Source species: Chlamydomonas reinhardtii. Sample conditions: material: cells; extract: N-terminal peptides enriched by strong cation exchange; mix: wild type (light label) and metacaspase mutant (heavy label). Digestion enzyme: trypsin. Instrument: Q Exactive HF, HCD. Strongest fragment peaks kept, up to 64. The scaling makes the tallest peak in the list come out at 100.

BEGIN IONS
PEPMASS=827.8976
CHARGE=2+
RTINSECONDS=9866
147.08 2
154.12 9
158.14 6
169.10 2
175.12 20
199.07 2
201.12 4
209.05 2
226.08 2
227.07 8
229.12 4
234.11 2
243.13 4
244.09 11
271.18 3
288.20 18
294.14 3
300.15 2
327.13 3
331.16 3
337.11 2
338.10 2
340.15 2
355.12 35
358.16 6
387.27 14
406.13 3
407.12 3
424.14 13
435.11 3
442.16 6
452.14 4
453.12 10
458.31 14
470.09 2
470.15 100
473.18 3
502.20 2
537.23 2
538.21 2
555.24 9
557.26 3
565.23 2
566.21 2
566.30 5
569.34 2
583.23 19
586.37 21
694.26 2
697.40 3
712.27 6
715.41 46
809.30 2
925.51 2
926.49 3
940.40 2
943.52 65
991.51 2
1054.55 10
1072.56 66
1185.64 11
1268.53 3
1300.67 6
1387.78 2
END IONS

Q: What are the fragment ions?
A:
175.12 → y1 +R
288.20 → y2 +I
387.27 → y3 +V
458.31 → y4 +A
586.37 → y5 +Q
715.41 → y6 +E
943.52 → y8 +DI
1072.56 → y9 +E
1185.64 → y10 +L
1300.67 → y11 +D
227.07 → b2 +(-17.03)-QD
355.12 → b3 +Q
470.15 → b4 +D
583.23 → b5 +L
712.27 → b6 +E
940.40 → b8 +DI
1268.53 → b11 +EQA
271.18 → y2-NH3
569.34 → y5-NH3
697.40 → y6-H2O
925.51 → y8-H2O
926.49 → y8-NH3
1054.55 → y9-H2O
209.05 → b2-H2O
337.11 → b3-H2O
338.10 → b3-NH3
452.14 → b4-H2O
453.12 → b4-NH3
565.23 → b5-H2O
566.21 → b5-NH3
694.26 → b6-H2O
809.30 → b7-H2O
199.07 → a2
327.13 → a3
442.16 → a4
555.24 → a5
201.12 → internal-DL-CO
229.12 → internal-DL
243.13 → internal-LE
244.09 → internal-DQ
340.15 → internal-DLE-H2O
358.16 → internal-DLE
473.18 → internal-DLED

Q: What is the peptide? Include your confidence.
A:
#1 (-17.03)-QDQDLEDIEQAVIR	0.99

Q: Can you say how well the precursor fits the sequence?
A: Theory gives m/z 827.8996; the error is then -2.4 ppm.